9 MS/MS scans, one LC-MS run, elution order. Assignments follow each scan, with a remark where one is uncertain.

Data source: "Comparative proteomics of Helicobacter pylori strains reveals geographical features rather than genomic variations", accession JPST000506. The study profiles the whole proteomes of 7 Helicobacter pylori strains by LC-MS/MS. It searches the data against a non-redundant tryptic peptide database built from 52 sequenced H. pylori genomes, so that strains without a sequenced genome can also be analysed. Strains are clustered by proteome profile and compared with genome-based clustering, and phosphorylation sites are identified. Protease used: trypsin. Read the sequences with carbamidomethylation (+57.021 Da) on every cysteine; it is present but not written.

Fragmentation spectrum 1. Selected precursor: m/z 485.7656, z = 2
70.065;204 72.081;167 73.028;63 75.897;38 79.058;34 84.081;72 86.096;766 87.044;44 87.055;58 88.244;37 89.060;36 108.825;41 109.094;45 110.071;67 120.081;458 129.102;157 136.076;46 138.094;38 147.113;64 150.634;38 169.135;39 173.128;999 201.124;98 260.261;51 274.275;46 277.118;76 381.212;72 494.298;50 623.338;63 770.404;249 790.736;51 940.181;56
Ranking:
  SLFELSFK (confidence 99%)
Elemental formula: C47H71N9O13
Error: -0.5 ppm
Identified fragments: immonium K-17 (84.081); immonium L/I (86.096); immonium F (120.081); y_1-18 (129.102); y_1 (147.113); a_2 (173.128); b_2 (201.124); FE internal (277.118); y_3 (381.212); y_4 (494.298); y_5 (623.338); y_6 (770.404)

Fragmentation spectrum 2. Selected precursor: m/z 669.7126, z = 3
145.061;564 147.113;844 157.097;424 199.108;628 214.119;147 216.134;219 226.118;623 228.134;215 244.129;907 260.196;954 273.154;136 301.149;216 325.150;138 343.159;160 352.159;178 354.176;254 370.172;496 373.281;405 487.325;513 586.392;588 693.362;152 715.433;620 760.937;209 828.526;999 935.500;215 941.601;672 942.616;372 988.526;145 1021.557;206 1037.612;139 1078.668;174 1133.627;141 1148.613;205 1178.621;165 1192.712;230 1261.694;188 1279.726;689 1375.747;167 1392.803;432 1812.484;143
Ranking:
  SGVGSVGAISNHLIEVNLLK (confidence 99%)
Elemental formula: C88H151N25O28
Error: -0.0 ppm
Protein match: Adenosine deaminase (HP_0267, O25046)
Identified fragments: b_2 (145.061); y_1 (147.113); GV internal (157.097); VN internal (214.119); a_3 (216.134); b_3-18 (226.118); NL internal (228.134); b_3 (244.129); y_2 (260.196); a_4 (273.154); b_4 (301.149); EVN-18 internal (325.150); EVN internal (343.159); b_5-18 (370.172); y_3 (373.281); y_4 (487.325); y_5 (586.392); y_6 (715.433); y_14(2+) (760.937); y_7 (828.526); y_8 (941.601); y_9 (1078.668); y_10 (1192.712); y_11 (1279.726); y_12 (1392.803)

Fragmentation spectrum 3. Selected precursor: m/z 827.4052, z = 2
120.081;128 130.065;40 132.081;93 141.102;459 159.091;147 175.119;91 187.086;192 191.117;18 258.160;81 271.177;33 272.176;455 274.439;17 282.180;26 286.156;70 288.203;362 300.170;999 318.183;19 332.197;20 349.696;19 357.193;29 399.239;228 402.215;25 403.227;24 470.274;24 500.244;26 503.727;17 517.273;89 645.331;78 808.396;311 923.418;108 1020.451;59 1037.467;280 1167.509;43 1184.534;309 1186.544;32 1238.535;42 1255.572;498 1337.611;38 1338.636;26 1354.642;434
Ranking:
  LWVAFNDYQNDLR (confidence 99%)
Elemental formula: C76H108N20O22
Error: +0.7 ppm
Protein match: Isoleucine--tRNA ligase (ileS, P56456)
Identified fragments: immonium F (120.081); immonium W (159.091); y_1 (175.119); WV-28 internal (258.160); y_2-17 (271.177); a_2 (272.176); WV internal (286.156); y_2 (288.203); b_2 (300.170); VAF internal (318.183); WVA internal (357.193); b_3 (399.239); y_3 (403.227); b_4 (470.274); y_4-17 (500.244); y_4 (517.273); y_5 (645.331); y_6 (808.396); y_7 (923.418); y_8 (1037.467); y_9-17 (1167.509); y_9 (1184.534); y_10-17 (1238.535); y_10 (1255.572); y_11-17 (1337.611); y_11 (1354.642)

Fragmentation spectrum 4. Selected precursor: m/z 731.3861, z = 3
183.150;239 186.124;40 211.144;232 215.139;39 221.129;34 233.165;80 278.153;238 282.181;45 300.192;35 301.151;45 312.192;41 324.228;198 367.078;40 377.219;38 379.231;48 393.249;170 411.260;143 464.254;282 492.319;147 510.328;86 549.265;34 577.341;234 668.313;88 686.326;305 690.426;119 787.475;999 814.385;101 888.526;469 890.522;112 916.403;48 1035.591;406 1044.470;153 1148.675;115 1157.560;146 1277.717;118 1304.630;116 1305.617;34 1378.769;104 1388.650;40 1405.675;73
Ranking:
  KGDFTHQTELFTPILSVMK (confidence 99%)
Elemental formula: C100H158N24O29S
Error: +0.8 ppm
Identified fragments: PI-28 internal (183.150); b_2 (186.124); PI internal (211.144); y_2 (278.153); LSV-18 internal (282.181); LSV internal (300.192); b_3 (301.151); TPI internal (312.192); PIL internal (324.228); y_3 (377.219); PILS internal (411.260); y_4 (464.254); PILSV internal (510.328); b_5 (549.265); y_5 (577.341); b_6-18 (668.313); b_6 (686.326); y_6 (690.426); y_7 (787.475); b_7 (814.385); y_8 (888.526); y_9 (1035.591); b_9 (1044.470); y_10 (1148.675); b_10 (1157.560); y_11 (1277.717); b_11 (1304.630); y_12 (1378.769); b_12-17 (1388.650); b_12 (1405.675)

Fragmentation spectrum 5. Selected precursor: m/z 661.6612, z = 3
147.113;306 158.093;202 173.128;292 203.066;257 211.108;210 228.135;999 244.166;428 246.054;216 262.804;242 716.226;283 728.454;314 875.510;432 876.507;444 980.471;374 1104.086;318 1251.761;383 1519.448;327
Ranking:
  INALDSEFIFMHAYSPK (confidence 90%)
Elemental formula: C92H135N21O26S
Error: +0.5 ppm
Protein match: Type IV secretion system protein CagE (cagE, Q48252)
Identified fragments: y_1 (147.113); b_2-17 (211.108); b_2 (228.135); y_2 (244.166); y_8 (980.471)

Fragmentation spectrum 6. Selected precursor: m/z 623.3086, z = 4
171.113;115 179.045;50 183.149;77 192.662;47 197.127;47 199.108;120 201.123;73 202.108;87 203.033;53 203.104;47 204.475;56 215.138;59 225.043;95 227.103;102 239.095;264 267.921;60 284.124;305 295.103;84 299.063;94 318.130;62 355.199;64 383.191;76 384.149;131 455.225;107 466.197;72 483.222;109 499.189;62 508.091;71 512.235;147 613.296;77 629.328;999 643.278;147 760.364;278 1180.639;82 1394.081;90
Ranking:
  TTDVTGSITLPEGVEMVMPGDNVK (confidence 60%)
  something unlisted (confidence 40%)
Identified fragments: b_2 (203.104); PEG internal (284.124); b_3 (318.130); PEGV internal (383.191); PGDN internal (384.149); PGDNV internal (483.222); PEGVE internal (512.235); y_6 (629.328); PEGVEM internal (643.278); y_7 (760.364)

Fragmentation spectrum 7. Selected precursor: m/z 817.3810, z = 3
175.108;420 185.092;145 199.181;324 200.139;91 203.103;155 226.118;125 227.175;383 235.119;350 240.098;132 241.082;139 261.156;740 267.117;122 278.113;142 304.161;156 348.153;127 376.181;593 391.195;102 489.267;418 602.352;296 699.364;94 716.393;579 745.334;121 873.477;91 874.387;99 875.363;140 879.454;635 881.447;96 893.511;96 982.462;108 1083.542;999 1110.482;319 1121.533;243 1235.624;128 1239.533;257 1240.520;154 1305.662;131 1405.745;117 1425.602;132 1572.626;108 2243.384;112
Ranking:
  TTYPHSFFEEQGFYNLLDNK (confidence 99%)
Elemental formula: C114H156N26O35
Error: -0.6 ppm
Identified fragments: a_2 (175.108); b_2-18 (185.092); LL-28 internal (199.181); b_2 (203.103); LL internal (227.175); PH internal (235.119); y_2 (261.156); YN internal (278.113); b_3-18 (348.153); y_3 (376.181); YNL internal (391.195); y_4 (489.267); y_5 (602.352); y_6-17 (699.364); y_6 (716.393); PHSFFE internal (745.334); y_7 (879.454); y_9 (1083.542); b_9 (1110.482); b_10 (1239.533)

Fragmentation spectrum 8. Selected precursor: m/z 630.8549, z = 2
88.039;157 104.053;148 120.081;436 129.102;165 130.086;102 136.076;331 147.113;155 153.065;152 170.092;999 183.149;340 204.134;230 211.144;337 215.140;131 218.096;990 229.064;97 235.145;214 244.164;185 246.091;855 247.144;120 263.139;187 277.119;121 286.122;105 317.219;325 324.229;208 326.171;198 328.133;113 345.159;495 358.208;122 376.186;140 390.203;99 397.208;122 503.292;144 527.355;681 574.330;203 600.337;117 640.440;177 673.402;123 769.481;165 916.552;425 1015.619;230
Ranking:
  NMVFELPIIGK (confidence 99%)
Elemental formula: C59H97N13O15S
Error: +0.4 ppm
Protein match: Malate:quinone oxidoreductase (mqo, O24913)
Identified fragments: immonium M (104.053); immonium F (120.081); y_1-18 (129.102); y_1-17 (130.086); y_1 (147.113); LP-28 internal (183.149); y_2 (204.134); LP internal (211.144); a_2 (218.096); b_2-17 (229.064); b_2 (246.091); VF internal (247.144); FE internal (277.119); y_3 (317.219); LPI internal (324.229); b_3-17 (328.133); b_3 (345.159); VFE internal (376.186); FEL internal (390.203); y_5 (527.355); y_6 (640.440); y_7 (769.481); y_8 (916.552); y_9 (1015.619)

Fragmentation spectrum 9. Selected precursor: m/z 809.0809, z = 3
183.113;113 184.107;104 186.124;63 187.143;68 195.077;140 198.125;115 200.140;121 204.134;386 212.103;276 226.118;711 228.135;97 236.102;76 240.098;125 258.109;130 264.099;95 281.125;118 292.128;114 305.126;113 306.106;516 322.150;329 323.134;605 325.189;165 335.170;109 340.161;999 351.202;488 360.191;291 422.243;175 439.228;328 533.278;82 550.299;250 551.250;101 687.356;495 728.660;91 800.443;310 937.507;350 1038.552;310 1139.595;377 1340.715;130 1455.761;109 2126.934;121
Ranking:
  NPQVEQYLNSLTTHLHQAFGK (confidence 99%)
Elemental formula: C108H165N31O33
Error: +0.9 ppm
Identified fragments: a_2 (184.107); y_2-18 (186.124); b_2-17 (195.077); PQ-28 internal (198.125); QV-28 internal (200.140); y_2 (204.134); b_2 (212.103); PQ internal (226.118); QV internal (228.135); EQ-18 internal (240.098); EQ internal (258.109); QY internal (292.128); b_3-18 (322.150); b_3-17 (323.134); PQV internal (325.189); b_3 (340.161); y_3 (351.202); y_4 (422.243); b_4 (439.228); y_5-17 (533.278); y_5 (550.299); b_5-17 (551.250); y_6 (687.356); y_7 (800.443); y_8 (937.507); y_9 (1038.552); y_10 (1139.595)